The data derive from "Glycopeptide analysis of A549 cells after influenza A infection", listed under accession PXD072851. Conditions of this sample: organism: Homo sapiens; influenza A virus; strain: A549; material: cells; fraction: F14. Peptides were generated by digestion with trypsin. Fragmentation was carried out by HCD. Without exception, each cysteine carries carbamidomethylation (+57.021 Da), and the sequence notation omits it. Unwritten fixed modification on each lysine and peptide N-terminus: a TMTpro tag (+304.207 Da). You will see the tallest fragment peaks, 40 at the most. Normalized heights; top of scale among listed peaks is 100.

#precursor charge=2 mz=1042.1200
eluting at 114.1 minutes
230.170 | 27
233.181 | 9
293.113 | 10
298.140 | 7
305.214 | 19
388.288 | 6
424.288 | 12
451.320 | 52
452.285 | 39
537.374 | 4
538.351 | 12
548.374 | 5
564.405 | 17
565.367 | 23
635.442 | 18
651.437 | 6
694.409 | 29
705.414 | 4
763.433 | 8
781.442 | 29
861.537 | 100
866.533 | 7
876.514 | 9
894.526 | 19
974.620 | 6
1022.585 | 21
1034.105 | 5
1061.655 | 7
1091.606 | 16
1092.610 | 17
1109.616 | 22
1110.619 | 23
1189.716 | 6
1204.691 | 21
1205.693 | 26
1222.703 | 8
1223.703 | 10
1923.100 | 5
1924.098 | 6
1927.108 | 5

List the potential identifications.
FIESIQSIPEALK (prob. 0.99)

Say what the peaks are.
| m/z | ion |
|---|---|
| 861.537 | y5 |
| 451.320 | y1 |
| 452.285 | b1 |
| 694.409 | b3 |
| 781.442 | b4 |
| 1205.693 | b8-H2O isotope |
| 1110.619 | b7 isotope |
| 565.367 | b2 |
| 1109.616 | b7 |
| 1022.585 | b6 |
| 1204.691 | b8-H2O |
| 305.214 | whole tag |
| 894.526 | b5 |
| 635.442 | y3 |
| 564.405 | y2 |
| 1092.610 | b7-H2O isotope |
| 1091.606 | b7-H2O |
| 424.288 | a1 |
| 1223.703 | b8 isotope |
| 876.514 | b5-H2O |
| 763.433 | b4-H2O |
| 1222.703 | b8 |
| 1061.655 | y7 |
| 866.533 | a5 |
| 298.140 | internal PEA |
| 974.620 | y6 |
| 1189.716 | y8 |
| 537.374 | a2 |

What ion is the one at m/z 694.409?
m/z 694.409 is b3: the first 3 residues (FIE), charge 1+.

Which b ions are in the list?
b1, b2, b3, b4, b5, b6, b7 and b8.